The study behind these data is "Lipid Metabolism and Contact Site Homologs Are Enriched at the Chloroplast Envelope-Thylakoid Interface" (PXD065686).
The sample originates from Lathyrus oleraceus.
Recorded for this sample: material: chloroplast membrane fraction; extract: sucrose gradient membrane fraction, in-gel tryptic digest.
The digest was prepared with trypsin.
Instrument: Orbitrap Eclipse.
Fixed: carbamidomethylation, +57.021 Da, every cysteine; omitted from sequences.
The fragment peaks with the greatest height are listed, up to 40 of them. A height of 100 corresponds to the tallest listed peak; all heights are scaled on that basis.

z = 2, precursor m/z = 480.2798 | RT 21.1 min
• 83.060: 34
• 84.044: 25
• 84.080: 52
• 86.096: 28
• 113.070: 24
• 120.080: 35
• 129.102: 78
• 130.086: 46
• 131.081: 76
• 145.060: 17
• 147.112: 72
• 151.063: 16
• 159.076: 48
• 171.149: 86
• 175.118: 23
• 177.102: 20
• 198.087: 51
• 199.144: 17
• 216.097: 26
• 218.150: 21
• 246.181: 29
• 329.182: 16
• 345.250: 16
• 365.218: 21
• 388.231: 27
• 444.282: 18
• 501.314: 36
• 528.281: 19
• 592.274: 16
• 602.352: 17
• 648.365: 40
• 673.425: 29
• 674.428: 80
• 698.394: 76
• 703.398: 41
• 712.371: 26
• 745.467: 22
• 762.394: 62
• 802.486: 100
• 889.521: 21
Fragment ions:
147.112  y_1
246.181  y_2
345.250  y_3
673.425  y_6
159.076  b_2
216.097  b_3
129.102  y_1-H2O
130.086  y_1-NH3
198.087  b_3-H2O
131.081  a_2
329.182  internal SQL
84.044  Q-NH3 immonium
84.080  K-NH3 immonium
86.096  L/I immonium
Possible identities:
1. ASGASQLVVK | firm, 99%
PTMs: none
Chemical formula: C41H74N12O14
Calculated mass: 958.5447 Da
Precursor mass error: +0.3 ppm
Intensity explained: 39%
Neutral mass: 958.545 Da
Residues whose order the peaks leave open: A1-S2, S5-L7